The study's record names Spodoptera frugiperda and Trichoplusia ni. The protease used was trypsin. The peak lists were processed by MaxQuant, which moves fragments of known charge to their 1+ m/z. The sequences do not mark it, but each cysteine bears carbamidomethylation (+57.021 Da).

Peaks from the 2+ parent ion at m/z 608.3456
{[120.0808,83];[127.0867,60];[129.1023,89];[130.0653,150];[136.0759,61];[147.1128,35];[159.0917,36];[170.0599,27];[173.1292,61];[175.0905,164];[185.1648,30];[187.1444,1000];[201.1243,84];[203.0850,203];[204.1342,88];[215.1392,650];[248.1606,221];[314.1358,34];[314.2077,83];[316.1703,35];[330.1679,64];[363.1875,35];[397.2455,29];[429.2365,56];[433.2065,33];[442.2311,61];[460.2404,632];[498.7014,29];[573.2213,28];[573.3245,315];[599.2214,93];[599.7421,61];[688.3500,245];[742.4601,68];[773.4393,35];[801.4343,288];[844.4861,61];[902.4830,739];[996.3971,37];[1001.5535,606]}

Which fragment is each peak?
147.1128 (y1+ +K); 248.1606 (y2+ +T); 363.1875 (y3+ +D); 460.2404 (y4+ +P); 573.3245 (y5+ +L); 688.3500 (y6+ +D); 801.4343 (y7+ +L); 902.4830 (y8+ +T); 1001.5535 (y9+ +V); 215.1392 (b2+ +TL); 314.2077 (b3+ +V); 129.1023 (y1-H2O+); 442.2311 (y4-H2O+); 397.2455 (b4-H2O+); 187.1444 (a2+); 173.1292 (VT-CO internal); 201.1243 (VT internal); 314.1358 (PDT internal); 330.1679 (TLD internal); 429.2365 (VTLD internal)

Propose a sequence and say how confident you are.
TLVTLDLPDTK
P(correct): 99%
Lower-ranked matches: none in contention

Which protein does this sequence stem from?
Rho guanine nucleotide exchange factor 10-like protein isoform X1 (LOC118269092, A0A9R0E510, Spodoptera frugiperda), residues 690 to 700 (not unique: other genes encoding it, 2).

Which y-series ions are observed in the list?
y1, y2, y3, y4, y5, y6, y7, y8 and y9.

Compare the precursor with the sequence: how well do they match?
m/z (calc) = 608.3452; error = +0.7 ppm.

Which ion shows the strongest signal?
m/z: 187.1444 | Ion: a2+ | Description: the first 2 residues (TL), charge 1+, minus CO